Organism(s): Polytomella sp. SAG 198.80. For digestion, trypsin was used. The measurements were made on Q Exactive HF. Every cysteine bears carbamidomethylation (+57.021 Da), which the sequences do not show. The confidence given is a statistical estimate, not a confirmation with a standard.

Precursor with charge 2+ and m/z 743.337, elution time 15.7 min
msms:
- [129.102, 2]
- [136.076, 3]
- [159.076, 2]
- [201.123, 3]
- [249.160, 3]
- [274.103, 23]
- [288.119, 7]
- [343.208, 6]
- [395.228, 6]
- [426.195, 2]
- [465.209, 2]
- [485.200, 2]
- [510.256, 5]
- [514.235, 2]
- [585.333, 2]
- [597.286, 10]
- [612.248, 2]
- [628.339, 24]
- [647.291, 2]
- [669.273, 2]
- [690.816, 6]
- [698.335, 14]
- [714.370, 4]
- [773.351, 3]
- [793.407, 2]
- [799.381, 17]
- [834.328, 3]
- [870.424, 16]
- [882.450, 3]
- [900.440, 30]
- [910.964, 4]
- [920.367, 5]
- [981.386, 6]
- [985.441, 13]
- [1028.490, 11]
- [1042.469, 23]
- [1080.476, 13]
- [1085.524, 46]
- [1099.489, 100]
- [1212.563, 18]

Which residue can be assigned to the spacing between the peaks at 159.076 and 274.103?
The distance between the peaks is 115.027, which fits the residue mass of aspartate (D), 115.027.

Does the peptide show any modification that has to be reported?
Yes. Mods: deamidation on N7.

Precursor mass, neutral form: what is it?
From (m/z − 1.00728) × 2 we get 1484.659 Da.

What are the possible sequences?
TGDLGGN[+0.9840]ATTSDFTK
Probability: 99%
Runners-up: none in contention

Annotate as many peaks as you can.
129.102 y(1)-H2O | 159.076 b(2) | 274.103 b(3) | 288.119 internal N[+0.9840]AT | 395.228 y(3) | 426.195 b(5)-H2O | 510.256 y(4) | 597.286 y(5) | 698.335 y(6) | 799.381 y(7) | 870.424 y(8) | 985.441 y(9) | 1042.469 y(10) | 1099.489 y(11) | 1212.563 y(12)

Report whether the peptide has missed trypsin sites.
Zero.

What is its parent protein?
Isopropylmalate dehydrogenase-like domain-containing protein (PPAR00522_LOCUS17778, A0A7S0VFD1, Polytomella parva), residues 339 to 353.

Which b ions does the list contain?
b2 and b3.